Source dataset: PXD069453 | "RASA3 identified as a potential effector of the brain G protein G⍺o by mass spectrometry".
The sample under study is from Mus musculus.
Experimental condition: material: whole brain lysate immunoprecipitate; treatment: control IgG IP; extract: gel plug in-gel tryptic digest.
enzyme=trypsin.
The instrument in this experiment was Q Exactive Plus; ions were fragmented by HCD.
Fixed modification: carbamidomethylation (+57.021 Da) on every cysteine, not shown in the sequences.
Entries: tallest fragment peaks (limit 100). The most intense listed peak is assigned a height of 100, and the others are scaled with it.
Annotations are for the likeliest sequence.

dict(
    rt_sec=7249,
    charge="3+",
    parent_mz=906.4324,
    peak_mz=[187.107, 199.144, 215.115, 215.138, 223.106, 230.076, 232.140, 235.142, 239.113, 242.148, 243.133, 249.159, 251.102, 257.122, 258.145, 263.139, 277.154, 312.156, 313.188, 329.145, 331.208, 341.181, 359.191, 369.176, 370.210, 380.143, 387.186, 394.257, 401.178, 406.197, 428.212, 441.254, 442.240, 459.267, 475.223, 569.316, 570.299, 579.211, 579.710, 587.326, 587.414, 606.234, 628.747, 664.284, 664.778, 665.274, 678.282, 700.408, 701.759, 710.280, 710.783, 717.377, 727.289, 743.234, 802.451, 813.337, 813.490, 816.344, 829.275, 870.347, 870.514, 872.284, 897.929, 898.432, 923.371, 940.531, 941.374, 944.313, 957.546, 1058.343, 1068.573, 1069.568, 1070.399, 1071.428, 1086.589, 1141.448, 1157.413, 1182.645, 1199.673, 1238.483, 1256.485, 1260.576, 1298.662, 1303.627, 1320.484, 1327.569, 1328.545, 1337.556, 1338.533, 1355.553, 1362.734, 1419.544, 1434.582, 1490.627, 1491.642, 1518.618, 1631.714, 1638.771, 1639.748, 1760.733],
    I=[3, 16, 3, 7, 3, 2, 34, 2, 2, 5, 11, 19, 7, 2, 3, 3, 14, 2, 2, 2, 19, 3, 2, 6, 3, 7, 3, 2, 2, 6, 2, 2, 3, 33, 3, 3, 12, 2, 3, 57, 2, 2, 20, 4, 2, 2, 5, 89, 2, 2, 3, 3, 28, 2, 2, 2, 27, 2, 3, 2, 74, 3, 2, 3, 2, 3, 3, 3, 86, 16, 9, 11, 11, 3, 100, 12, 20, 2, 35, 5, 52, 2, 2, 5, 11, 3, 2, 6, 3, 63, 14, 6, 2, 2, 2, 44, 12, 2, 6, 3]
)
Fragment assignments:
y2 +GR 232.140
y3 +V 331.208
y4 +Q 459.267
y5 +Q 587.326
y6 +I 700.408
y7 +I 813.490
y8 +G 870.514
y9 +S 957.546
y10 +E 1086.589
y11 +I 1199.673
y12 +Y 1362.734
b2 +VV 199.144
b3 +N 313.188
b4 +D 428.212
b8 941.374
b10 +EA 1141.448
b11 +D 1256.485
b11 2+ 628.747
b12 +V 1355.553
b12 2+ 678.282
b13 +Y 1518.618
b14 +I 1631.714
b14 2+ 816.344
b15 +E 1760.733
y2-NH3 215.115
y4-H2O 441.254
y4-NH3 442.240
y5-NH3 570.299
y10-H2O 1068.573
y10-NH3 1069.568
y11-NH3 1182.645
b8-H2O 923.371
b11-H2O 1238.483
b12-NH3 1338.533
a13 1490.627
int. IE-CO 215.138
int. ND 230.076
int. VY-CO 235.142
int. TH 239.113
int. IQ 242.148
int. IE 243.133
int. YI-CO 249.159
int. QQ 257.122
int. SGI 258.145
int. VY 263.139
int. YI 277.154
int. VND 329.145
int. IQQ 370.210
int. IESG 387.186
int. YIE 406.197
a13 M+1 1491.642
Call: VVNDDCTHEADVYIESGIIQQVGR
Estimated probability: 0.99
Elemental formula: C114H181N33O42S
Theoretical neutral mass: 2716.2763 Da
Share of listed intensity explained: 81%
Bonds covered: 17 of 23
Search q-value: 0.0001
Organism: Mus musculus
Precursor neutral mass: 2716.275 Da
Stretches of unproven order: D5-H8, E9-A10, G23-R24